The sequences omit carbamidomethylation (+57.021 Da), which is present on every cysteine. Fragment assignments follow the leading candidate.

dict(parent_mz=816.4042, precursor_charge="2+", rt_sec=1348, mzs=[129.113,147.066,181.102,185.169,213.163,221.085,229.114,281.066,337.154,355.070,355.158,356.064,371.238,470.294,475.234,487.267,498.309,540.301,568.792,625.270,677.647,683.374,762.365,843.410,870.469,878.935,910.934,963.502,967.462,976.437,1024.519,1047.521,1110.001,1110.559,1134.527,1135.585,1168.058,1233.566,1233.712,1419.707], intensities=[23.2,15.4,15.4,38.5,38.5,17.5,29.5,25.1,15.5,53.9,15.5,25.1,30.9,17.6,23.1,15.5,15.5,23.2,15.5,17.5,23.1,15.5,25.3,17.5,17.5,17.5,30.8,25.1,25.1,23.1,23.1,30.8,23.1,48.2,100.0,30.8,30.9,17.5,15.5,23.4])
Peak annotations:
m/z 185.17: a2
m/z 213.16: b2
m/z 498.31: b5
m/z 762.37: y7
m/z 843.41: y8-18
m/z 870.47: b9
m/z 967.46: b10-17
m/z 976.44: y9
m/z 1047.52: y10
m/z 1110.56: b12-18
m/z 1134.53: y11
m/z 1233.57: y12
m/z 1419.71: y14
Candidates, best first:
- IVGEVSADVNSGWNGK | fairly confident, 90%
Formula: C70H110N20O25 | Calculated monoisotopic mass: 1630.7951 Da | Mass error: -0.8 ppm | Bond coverage: 6 of 15 | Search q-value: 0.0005 | Order not shown by the fragments: I1-V2, G3-E4, D8-V9, N10-K16

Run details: Sampled organism(s): Opisthorchis viverrini. The study characterises the proteome of purified 120k extracellular vesicles secreted by adult Opisthorchis viverrini liver flukes. The vesicles were split by sequential extraction into surface peptides released by trypsin shaving, intravesicular cargo proteins and membrane proteins. Cargo and membrane proteins were each run on a gel and cut into five slices. Conditions of this sample: material: 120k extracellular vesicles from adult worm excretory/secretory products; medium: RPMI 1640 with 1% glucose; extract: intravesicular cargo proteins (sonication release); fraction: gel slice 3. Protease for the digest: trypsin. Note that the instrument was TripleTOF 6600.